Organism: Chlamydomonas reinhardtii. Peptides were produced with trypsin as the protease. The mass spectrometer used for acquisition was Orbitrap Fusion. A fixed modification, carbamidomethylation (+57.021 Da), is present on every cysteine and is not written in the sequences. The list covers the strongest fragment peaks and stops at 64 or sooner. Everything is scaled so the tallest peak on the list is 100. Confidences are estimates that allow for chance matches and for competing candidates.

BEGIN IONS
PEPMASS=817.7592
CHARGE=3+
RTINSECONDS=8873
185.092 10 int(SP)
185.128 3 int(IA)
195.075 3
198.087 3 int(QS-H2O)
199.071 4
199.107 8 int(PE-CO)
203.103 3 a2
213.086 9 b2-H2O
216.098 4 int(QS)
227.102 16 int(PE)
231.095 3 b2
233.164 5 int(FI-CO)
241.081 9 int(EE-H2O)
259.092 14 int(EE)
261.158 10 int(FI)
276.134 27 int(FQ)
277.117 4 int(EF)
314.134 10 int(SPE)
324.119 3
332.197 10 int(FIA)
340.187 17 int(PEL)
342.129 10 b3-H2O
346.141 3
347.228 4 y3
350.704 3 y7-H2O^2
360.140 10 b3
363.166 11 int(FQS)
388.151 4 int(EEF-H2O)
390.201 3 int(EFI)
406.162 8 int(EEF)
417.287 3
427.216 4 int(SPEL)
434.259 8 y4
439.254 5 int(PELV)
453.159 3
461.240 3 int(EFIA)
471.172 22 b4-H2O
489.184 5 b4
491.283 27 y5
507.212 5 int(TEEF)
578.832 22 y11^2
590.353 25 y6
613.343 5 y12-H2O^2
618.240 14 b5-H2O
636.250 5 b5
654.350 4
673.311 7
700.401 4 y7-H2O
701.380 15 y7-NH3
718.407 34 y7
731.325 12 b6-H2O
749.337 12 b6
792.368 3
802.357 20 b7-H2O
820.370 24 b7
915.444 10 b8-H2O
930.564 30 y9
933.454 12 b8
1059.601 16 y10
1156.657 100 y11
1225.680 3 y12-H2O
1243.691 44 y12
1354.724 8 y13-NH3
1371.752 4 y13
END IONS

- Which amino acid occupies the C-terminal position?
  Lysine (K)

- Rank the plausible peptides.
  ETEEFIALFQSPELVQVGSSLK
Assignment confidence: 99%

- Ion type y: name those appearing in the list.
  y3, y4, y5, y6, y7, y9, y10, y11, y12 and y13.

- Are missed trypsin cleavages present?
  Count: 0.